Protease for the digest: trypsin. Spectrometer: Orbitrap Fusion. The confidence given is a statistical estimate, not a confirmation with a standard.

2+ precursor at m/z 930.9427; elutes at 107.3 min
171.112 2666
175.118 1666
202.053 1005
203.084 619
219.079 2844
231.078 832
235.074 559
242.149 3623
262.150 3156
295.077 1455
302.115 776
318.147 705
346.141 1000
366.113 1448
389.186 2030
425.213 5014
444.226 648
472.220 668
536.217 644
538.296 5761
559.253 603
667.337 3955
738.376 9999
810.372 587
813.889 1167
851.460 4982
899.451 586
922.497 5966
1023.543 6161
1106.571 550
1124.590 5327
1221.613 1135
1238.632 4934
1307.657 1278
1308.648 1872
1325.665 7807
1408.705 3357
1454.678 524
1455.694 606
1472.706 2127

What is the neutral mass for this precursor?
1859.871 Da, calculated as (m/z − 1.00728) × 2.

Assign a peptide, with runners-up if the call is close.
AVAM[Oxidation]M[Oxidation]SNTTAIAELYSR - 99%

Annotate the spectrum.
- 171.11: b2+
- 175.12: y1+
- 219.08: internal AM[Oxidation]
- 235.07: internal M[Oxidation]S
- 242.15: b3+
- 262.15: y2+
- 295.08: internal M[Oxidation]M[Oxidation]
- 318.15: internal VAM[Oxidation]
- 366.11: internal AM[Oxidation]M[Oxidation]
- 389.19: b4+
- 425.21: y3+
- 472.22: b5-CH4SO+
- 536.22: b5+
- 538.30: y4+
- 559.25: b6-CH4SO+
- 667.34: y5+
- 738.38: y6+
- 810.37: y14++
- 851.46: y7+
- 922.50: y8+
- 1023.54: y9+
- 1106.57: y10-H2O+
- 1124.59: y10+
- 1221.61: y11-NH3+
- 1238.63: y11+
- 1307.66: y12-H2O+
- 1308.65: y12-NH3+
- 1325.67: y12+
- 1408.71: y13-CH4SO+
- 1454.68: y13-H2O+
- 1455.69: y13-H2O+ M+1
- 1472.71: y13+

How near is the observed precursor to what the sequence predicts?
Using the theoretical m/z of 930.9451, one obtains an error of -2.6 ppm.

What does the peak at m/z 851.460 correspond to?
m/z 851.460 is assigned as y7+, that is, the last 7 residues (IAELYSR), charge 1+.

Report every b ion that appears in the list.
b2, b3, b4 and b5.

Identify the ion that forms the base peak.
The peak at m/z 738.376 is the ion y6+, which here means the last 6 residues (AELYSR), charge 1+.